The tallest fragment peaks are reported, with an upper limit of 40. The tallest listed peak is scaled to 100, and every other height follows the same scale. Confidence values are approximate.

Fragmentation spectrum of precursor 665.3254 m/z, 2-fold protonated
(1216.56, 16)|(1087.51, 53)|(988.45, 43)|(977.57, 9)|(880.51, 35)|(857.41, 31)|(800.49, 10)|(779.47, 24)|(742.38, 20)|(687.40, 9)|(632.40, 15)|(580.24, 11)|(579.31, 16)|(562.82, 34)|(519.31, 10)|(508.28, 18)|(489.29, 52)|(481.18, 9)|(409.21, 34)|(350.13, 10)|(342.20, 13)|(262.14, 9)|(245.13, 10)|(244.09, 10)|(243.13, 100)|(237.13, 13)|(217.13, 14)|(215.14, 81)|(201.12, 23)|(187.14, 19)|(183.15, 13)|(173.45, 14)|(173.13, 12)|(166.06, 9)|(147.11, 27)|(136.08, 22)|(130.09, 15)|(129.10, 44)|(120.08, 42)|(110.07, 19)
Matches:
1. IEVMDYAVFDK 0.99
Modified residues: none
Explained intensity: 62%
Taxon: Sulfurospirillum multivorans
Fragment assignments:
  120.08 imm(F)
  129.10 y1-H2O
  130.09 y1-NH3
  136.08 imm(Y)
  147.11 y1
  215.14 a2
  243.13 b2
  262.14 y2
  342.20 b3
  350.13 int. DYA
  409.21 y3
  481.18 int. MDYA
  508.28 y4
  579.31 y5
  742.38 y6
  857.41 y7
  988.45 y8
  1087.51 y9
  1216.56 y10

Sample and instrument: The study's record names Sulfurospirillum multivorans and Sulfurospirillum cavolei NBRC 109482. enzyme=trypsin. How were the spectra acquired? On Orbitrap Fusion, using HCD.